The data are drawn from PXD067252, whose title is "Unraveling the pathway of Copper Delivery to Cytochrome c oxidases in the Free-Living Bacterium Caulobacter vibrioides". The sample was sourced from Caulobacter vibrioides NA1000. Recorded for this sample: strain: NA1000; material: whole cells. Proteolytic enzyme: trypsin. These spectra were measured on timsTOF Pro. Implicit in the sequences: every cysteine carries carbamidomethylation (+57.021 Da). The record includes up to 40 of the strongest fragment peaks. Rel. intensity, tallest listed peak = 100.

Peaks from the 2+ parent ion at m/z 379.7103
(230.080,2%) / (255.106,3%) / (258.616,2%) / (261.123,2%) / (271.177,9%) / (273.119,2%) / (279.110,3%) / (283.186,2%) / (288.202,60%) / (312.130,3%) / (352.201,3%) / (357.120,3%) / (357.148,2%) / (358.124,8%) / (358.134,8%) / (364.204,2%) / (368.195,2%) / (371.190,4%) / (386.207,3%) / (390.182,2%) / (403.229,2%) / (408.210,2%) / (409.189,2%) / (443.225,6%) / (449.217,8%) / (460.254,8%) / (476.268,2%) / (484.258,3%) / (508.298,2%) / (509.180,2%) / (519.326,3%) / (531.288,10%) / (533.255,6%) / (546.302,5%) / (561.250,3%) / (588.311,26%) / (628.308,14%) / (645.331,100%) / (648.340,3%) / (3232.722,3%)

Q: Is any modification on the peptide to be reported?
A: Negative.

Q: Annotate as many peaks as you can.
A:
288.202: y2 +IR
403.229: y3 +D
460.254: y4 +G
531.288: y5 +A
588.311: y6 +G
645.331: y7 +G
271.177: y2-NH3
386.207: y3-NH3
443.225: y4-NH3
628.308: y7-NH3

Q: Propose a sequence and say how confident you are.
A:
1) LGGAGDIR 0.99

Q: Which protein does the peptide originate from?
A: Glycerol-3-phosphate acyltransferase (plsY, B8GZK4), residues 34 to 41.

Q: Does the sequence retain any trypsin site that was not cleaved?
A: Zero.